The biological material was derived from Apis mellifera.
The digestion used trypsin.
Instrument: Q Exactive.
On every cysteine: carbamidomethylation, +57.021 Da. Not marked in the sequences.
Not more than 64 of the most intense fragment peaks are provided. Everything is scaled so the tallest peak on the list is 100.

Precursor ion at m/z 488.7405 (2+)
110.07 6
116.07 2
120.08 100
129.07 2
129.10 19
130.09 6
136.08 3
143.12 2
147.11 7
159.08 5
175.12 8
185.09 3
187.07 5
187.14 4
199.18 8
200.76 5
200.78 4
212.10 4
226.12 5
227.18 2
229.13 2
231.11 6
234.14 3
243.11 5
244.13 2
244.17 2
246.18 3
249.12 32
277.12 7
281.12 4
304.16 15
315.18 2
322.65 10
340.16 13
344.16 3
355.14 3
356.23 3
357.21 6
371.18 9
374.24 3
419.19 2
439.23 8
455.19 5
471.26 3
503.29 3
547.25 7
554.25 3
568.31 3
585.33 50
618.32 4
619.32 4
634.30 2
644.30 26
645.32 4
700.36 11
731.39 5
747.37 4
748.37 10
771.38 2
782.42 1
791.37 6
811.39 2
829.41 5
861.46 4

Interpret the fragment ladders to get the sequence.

The uncharged mass of the precursor at m/z 488.7405 (2+) is 975.466 Da.

We read the y series from the C-terminus, starting from water plus a proton (19.018):
y1 147.11: +128.09 = K
y2 246.18: +99.07 = V
y3 374.24: +128.06 = Q
y5 585.33: +211.09 = possibly N + P (order not shown)
y6 700.36: +115.03 = D
y7 829.41: +129.05 = E
Remainder from the last y ion to MH+: 147.06 = F

From these steps alone: FED<211.09>QVK.

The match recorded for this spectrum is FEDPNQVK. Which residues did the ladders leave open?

211.09 = PN (calculated 211.096)
The peptide's calculated mass is 975.466 Da.

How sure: 0.99
Peak identities: immonium F 120.08, y1-H2O 129.10, y1-NH3 130.09, y1 147.11, int PN 212.10, int NQ 243.11, y2 246.18, a2 249.12, b2 277.12, int PNQ 340.16, y3-H2O 356.23, y3-NH3 357.21, y3 374.24, int PNQV 439.23, int DPNQ 455.19, y4-NH3 471.26, y5-NH3 568.31, y5 585.33, y6 700.36, y7-H2O 811.39, y7 829.41